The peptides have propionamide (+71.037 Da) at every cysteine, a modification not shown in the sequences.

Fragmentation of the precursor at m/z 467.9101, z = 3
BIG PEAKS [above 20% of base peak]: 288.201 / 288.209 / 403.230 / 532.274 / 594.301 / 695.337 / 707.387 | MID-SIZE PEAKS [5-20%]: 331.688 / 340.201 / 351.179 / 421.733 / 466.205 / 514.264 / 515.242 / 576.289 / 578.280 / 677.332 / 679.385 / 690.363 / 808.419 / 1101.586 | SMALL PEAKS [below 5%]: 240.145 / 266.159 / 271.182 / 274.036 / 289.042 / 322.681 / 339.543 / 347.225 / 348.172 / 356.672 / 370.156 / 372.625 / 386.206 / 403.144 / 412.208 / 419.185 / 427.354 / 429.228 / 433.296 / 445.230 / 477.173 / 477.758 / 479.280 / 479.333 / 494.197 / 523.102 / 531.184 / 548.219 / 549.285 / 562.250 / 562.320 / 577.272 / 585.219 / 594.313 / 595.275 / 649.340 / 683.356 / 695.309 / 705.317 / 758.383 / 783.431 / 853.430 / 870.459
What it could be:
1. KHVNDLYEDLR (prob. 99%)
Modified residues: none
Formula: C61H96N18O20
Calculated mass: 1400.7048 Da
Mass error: +2.6 ppm
Intensity explained: 72%
Organism: Homo sapiens
Measured neutral mass: 1400.708 Da
Residues whose order the peaks leave open: K1-H2, V3-N4, L10-R11
Ions assigned: y2 at 288.201, y3 at 403.230, y4 at 532.274, y5 at 695.337, y5^2 at 348.172, y6 at 808.419, b2 at 266.159, b4 at 479.280, b5 at 594.301, b6 at 707.387, b7 at 870.459, y2-17 at 271.182, y3-17 at 386.206, y4-18 at 514.264, y4-17 at 515.242, y5-18 at 677.332, b3-18 at 347.225, b5-18 at 576.289, b5-17 at 577.272, b6-17 at 690.363, b7-17 at 853.430, int. HVN at 351.179, int. HVND at 466.205

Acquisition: The sample is from Homo sapiens. Experimental condition: material: cerebral cortex; clinical group: chronic traumatic encephalopathy; extract: sarkosyl-insoluble fraction. Cleavage enzyme: trypsin. The experiment used timsTOF Pro as its mass spectrometer.